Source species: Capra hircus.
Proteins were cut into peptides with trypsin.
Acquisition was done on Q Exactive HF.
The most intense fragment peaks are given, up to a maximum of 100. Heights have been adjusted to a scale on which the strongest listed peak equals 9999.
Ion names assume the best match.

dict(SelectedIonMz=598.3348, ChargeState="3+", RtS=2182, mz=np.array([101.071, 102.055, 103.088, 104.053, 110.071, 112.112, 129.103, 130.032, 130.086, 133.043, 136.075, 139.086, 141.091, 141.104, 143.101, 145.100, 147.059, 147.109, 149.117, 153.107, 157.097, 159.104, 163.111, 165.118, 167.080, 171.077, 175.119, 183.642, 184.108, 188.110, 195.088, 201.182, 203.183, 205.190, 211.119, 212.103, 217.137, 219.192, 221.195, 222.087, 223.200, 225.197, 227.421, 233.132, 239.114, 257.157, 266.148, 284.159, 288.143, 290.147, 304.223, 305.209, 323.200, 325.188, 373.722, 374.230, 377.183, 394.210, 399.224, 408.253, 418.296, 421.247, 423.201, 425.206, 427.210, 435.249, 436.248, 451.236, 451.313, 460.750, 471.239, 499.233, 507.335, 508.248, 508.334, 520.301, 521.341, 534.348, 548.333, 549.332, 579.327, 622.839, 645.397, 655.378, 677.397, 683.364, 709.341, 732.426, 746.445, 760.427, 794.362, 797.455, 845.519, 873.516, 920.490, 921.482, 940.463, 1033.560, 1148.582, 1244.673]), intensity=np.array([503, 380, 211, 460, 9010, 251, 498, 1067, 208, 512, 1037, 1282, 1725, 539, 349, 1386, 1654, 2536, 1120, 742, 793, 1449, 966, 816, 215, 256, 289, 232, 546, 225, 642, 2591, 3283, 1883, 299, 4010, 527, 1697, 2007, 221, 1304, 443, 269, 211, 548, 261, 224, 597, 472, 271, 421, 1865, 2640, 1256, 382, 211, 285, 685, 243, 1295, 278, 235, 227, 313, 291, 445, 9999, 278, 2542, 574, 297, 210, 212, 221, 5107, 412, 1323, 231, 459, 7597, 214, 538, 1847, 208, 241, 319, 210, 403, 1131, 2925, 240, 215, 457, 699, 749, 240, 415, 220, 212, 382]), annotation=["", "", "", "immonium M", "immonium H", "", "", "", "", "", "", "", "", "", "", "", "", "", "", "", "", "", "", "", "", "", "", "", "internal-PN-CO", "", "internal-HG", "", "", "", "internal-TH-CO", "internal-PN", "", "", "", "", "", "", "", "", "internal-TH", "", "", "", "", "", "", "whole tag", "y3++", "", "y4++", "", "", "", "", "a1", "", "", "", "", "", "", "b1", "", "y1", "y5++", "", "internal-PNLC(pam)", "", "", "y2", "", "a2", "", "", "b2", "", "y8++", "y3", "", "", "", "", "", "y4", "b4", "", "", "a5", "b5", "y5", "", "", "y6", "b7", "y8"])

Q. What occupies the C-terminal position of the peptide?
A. K, lysine.

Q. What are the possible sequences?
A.
#1 (itraq8)-MIPNLC(pam)THGK(itraq8) (prob. 90%)

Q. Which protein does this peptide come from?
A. Fibrillin-1 (A0A8C2NW57), residues 1034 to 1043; the same sequence is also encoded elsewhere (other genes: 1).